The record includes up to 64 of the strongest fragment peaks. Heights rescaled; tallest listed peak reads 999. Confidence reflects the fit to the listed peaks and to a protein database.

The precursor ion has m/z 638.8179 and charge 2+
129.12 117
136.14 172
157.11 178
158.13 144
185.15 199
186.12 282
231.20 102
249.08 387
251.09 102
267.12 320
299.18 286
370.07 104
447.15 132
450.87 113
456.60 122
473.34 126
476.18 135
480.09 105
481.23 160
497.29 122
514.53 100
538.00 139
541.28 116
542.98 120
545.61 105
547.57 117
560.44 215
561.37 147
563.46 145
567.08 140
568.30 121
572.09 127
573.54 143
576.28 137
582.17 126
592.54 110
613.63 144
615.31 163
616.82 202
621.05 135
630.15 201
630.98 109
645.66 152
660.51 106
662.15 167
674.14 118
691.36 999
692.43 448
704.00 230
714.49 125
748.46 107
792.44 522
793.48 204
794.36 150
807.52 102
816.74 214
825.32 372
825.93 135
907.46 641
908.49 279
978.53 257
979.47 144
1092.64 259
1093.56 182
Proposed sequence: IANADTPGYQAR, 0.99
PTMs: none; Chemical formula: C54H85N17O19; Theoretical neutral mass: 1275.6208 Da; Error: +0.4 ppm; Matched intensity: 40%; Backbone bonds with an ion: 5 of 11; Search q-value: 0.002; Neutral mass: 1275.621 Da; Order not shown by the fragments: I1-A2, P7-R12
Peak annotations: {"y6+": 691.36, "y8+": 907.46, "y7+": 792.44, "y6+ isotope": 692.43, "b3+": 299.18, "y8+ isotope": 908.49, "y10+": 1092.64, "y9+": 978.53, "y7+ isotope": 793.48, "b2+": 185.15, "y10+ isotope": 1093.56, "y1-H2O+ or a2+": 157.11, "Imm-Y": 136.14, "y9+ isotope": 979.47, "y5-H2O+": 576.28}

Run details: Enzyme: trypsin. Data were collected with HCD fragmentation on Orbitrap Fusion. MS2 resolution: low (0.5 m/z tolerance).